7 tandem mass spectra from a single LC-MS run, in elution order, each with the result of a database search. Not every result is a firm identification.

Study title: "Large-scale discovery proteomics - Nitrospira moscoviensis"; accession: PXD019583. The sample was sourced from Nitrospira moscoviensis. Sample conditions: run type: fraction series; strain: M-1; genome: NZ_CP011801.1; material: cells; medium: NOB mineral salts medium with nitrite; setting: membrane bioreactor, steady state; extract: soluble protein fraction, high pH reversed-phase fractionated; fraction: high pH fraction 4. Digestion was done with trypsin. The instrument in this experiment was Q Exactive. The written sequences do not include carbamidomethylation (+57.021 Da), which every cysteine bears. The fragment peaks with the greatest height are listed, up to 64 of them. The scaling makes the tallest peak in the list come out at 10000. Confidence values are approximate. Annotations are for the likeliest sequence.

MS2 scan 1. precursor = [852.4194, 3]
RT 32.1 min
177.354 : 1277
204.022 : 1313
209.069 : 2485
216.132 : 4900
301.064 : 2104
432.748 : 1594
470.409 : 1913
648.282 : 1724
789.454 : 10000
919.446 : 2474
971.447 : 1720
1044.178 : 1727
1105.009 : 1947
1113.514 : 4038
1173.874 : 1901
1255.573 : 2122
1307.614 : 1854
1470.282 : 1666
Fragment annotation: none made
Ranking: none found

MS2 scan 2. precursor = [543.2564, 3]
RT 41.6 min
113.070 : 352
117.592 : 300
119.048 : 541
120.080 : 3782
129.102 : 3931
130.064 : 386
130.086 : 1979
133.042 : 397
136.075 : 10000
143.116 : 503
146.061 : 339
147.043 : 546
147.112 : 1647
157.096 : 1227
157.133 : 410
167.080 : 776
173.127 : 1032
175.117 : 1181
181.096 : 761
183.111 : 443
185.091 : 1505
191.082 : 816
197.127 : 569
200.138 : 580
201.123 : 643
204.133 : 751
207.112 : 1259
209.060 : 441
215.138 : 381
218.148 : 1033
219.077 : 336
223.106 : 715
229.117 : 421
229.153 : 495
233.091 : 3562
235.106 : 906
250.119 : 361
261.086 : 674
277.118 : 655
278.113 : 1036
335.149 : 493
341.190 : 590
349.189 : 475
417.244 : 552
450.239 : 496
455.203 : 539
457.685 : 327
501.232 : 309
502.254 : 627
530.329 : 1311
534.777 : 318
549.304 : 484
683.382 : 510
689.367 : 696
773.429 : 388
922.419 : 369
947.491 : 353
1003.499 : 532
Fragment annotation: none made
Ranking: no confident match

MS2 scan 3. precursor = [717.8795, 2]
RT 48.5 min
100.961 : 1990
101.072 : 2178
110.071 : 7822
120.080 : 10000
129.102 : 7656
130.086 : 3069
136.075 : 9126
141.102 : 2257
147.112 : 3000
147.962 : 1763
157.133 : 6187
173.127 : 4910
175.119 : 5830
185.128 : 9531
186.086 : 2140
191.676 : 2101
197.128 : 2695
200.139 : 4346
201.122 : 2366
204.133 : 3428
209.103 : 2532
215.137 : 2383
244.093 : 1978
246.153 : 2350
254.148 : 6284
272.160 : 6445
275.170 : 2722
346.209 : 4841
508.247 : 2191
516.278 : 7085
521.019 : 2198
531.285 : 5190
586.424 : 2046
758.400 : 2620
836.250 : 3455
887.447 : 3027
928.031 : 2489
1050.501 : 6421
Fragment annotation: none made
Ranking: no peptide assigned

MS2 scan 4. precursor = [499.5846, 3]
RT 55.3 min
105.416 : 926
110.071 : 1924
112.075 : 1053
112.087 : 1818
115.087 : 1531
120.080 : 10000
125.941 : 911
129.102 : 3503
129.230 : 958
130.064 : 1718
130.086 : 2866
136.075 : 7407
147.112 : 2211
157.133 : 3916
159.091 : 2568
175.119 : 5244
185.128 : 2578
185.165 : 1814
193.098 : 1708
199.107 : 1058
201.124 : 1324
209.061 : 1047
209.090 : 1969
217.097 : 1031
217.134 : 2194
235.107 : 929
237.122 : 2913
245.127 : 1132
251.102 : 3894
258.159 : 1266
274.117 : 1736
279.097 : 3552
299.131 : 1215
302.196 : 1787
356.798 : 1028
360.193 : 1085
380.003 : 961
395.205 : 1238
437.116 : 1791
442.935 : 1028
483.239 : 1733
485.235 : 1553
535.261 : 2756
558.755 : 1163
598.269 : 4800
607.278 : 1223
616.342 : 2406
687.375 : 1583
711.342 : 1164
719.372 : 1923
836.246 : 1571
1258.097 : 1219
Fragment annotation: none made
Ranking: not identified

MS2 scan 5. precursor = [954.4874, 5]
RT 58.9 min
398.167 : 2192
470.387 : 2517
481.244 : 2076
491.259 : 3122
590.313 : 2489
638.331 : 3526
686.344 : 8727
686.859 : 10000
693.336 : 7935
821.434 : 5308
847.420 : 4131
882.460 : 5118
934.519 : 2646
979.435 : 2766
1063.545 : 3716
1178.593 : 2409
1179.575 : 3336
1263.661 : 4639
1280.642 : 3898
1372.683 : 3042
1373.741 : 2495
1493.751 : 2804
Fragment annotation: none made
Ranking: unidentified

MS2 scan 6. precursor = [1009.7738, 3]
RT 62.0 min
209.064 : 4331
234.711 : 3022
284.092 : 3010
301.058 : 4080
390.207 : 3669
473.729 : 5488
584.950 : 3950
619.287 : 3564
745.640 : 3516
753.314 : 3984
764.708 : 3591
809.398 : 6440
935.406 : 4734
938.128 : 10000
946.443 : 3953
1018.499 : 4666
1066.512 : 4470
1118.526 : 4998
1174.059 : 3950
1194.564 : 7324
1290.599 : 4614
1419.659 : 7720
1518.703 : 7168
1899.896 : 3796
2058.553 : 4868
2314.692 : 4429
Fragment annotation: none made
Ranking: not identified

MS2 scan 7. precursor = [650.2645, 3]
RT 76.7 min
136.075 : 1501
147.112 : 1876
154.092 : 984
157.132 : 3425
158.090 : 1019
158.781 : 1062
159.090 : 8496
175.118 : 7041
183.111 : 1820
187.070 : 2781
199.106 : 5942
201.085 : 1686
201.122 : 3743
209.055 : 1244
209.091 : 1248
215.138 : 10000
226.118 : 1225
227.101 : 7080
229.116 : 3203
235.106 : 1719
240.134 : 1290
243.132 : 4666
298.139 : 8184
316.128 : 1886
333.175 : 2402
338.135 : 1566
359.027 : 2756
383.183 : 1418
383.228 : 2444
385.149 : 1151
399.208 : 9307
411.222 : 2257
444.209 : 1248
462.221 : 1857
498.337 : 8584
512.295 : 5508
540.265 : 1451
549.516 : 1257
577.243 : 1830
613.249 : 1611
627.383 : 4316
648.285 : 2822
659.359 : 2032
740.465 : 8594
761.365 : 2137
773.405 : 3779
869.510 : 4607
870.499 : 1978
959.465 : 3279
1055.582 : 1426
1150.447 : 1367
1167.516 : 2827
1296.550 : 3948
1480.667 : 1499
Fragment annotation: none made
Ranking: no reliable match